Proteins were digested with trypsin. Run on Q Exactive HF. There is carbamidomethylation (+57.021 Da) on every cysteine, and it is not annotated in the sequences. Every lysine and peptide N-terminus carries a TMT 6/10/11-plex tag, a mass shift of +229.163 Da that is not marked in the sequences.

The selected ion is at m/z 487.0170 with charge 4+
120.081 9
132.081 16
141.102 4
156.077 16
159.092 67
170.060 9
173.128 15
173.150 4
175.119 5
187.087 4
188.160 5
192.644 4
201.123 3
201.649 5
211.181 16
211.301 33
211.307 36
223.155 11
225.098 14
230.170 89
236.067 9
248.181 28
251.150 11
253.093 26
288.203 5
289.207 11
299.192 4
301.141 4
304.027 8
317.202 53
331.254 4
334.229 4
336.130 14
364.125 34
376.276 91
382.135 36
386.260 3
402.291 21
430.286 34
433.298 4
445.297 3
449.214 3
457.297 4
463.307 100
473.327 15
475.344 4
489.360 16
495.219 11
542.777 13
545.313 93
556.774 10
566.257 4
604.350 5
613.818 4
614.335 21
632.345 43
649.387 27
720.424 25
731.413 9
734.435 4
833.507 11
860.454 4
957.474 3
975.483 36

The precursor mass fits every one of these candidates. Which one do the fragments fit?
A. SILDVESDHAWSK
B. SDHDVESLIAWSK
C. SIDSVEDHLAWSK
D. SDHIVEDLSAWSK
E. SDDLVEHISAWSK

It's C: SIDSVEDHLAWSK. Totals of matched b and y ions: 6 for A, 7 for B, 13 for C, 6 for D and 5 for E.

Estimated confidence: 0.99
Annotation:
  463.307 y2
  545.313 b3
  376.276 y1
  230.170 whole tag
  159.092 imm. W
  317.202 b1
  632.345 b4
  975.483 b7
  382.135 int. EDH
  364.125 int. EDH-H2O
  430.286 b2
  649.387 y3
  253.093 int. DH
  720.424 y4
  614.335 b4-H2O
  402.291 a2
  225.098 int. DH-CO
  223.155 y2-H2O²⁺
  833.507 y5
  495.219 int. EDHL
  251.150 int. HL
  289.207 a1
  556.774 b8²⁺
  731.413 b5
  604.350 a4
  860.454 b6
  957.474 b7-H2O
  445.297 y2-H2O